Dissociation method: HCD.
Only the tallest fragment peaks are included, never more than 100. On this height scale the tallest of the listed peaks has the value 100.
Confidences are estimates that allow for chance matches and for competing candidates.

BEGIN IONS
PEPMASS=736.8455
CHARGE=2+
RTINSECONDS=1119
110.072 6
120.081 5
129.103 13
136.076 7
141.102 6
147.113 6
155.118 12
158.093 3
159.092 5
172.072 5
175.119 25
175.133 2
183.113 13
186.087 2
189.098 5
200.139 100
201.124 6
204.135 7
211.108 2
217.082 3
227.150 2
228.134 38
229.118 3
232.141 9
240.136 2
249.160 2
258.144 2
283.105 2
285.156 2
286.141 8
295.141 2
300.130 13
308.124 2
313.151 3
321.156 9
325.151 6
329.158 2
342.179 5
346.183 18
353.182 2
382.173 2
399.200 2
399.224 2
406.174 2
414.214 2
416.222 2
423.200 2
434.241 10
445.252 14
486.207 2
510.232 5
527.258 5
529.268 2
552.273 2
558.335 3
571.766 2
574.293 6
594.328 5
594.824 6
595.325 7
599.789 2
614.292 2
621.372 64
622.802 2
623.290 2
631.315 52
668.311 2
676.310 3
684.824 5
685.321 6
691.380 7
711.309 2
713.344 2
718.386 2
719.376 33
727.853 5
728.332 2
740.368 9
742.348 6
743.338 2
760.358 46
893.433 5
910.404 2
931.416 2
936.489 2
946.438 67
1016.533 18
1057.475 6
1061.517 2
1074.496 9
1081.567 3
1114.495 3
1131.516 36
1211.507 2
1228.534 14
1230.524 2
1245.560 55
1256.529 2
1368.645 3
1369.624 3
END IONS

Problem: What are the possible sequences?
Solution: NINGQWEGEVNGR
Conf.: 99%

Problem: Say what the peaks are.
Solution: {"175.12": "y1", "232.14": "y2", "346.18": "y3", "445.25": "y4", "574.29": "y5", "631.32": "y6", "760.36": "y7", "946.44": "y8", "1074.50": "y9", "1131.52": "y10", "1245.56": "y11", "623.29": "y11++", "228.13": "b2", "342.18": "b3", "399.20": "b4", "527.26": "b5", "158.09": "y1-NH3", "329.16": "y3-NH3", "614.29": "y6-NH3", "742.35": "y7-H2O", "743.34": "y7-NH3", "1057.48": "y9-NH3", "1114.50": "y10-NH3", "1228.53": "y11-NH3", "211.11": "b2-NH3", "325.15": "b3-NH3", "382.17": "b4-NH3", "510.23": "b5-NH3", "200.14": "a2", "728.33": "precursor-NH3++", "172.07": "int. NG", "186.09": "int. GQ", "201.12": "int. EV-CO", "229.12": "int. EV", "285.16": "int. ING", "286.14": "int. GEV", "300.13": "int. NGQ", "486.21": "int. NGQW", "159.09": "Imm-W"}

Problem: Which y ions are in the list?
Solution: y1, y2, y3, y4, y5, y6, y7, y8, y9, y10 and y11.

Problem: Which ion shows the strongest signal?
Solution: The annotation at m/z 200.139 is a2, which stands for the first 2 residues (NI), charge 1+, minus CO.